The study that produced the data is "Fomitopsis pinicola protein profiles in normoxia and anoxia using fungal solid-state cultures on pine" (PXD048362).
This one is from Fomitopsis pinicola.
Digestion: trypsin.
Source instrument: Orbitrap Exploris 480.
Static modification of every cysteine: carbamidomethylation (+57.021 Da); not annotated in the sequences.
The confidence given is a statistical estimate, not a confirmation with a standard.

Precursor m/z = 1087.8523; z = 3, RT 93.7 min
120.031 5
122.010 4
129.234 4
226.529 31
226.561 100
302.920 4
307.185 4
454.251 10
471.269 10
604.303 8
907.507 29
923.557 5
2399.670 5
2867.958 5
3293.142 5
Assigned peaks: 471.27 is y4; 907.51 is y8; 454.25 is y8++; 604.30 is b6
Match: FISANAPPYEEGDQLALYMEDPPIEPAQR 60%; or other 40%
Neutral mass: 3260.535 Da